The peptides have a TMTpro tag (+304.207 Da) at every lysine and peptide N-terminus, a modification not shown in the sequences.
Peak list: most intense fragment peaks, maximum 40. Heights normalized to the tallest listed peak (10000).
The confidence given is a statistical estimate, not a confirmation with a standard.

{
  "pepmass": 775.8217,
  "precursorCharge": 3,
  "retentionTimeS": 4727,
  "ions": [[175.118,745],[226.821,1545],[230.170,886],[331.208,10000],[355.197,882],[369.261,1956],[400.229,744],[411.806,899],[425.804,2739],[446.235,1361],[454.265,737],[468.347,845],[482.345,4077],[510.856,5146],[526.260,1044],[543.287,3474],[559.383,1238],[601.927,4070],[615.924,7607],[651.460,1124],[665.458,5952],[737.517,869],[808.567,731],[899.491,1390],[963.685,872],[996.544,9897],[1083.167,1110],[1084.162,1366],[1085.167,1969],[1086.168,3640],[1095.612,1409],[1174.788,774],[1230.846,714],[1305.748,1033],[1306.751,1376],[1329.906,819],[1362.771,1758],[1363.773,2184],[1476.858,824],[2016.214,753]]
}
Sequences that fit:
1. KLLGPIVPGTVVPN(deam)GVR, 0.99
Chemical formula: C95[13C]14H187N23[15N]4O27; Monoisotopic mass: 2324.4441 Da; Share of listed intensity explained: 77%; Neutral mass: 2324.443 Da; Order not fixed by the main ion series: G9-V12, G15-V16
Peak labels: y(3) at 331.21, y(10) at 996.54, b(6)^2 at 615.92, b(7)^2 at 665.46, b(4)^2 at 510.86, b(3)^2 at 482.35, y(5) at 543.29, b(2)^2 at 425.80, y(14) isotope at 1363.77, b(1)^2 at 369.26, y(14) at 1362.77, y(11) at 1095.61, y(9) at 899.49, y(13) isotope at 1306.75, y(4) at 446.24, b(5)^2 at 559.38, y(5)-NH3 at 526.26, y(13) at 1305.75, internal VPGT at 355.20, b(3) at 963.69, b(1) at 737.52, b(7) at 1329.91, y(1) at 175.12, internal PGTVV at 454.27, b(6) at 1230.85

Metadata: Digestion enzyme: trypsin. Source instrument: Orbitrap Fusion Lumos.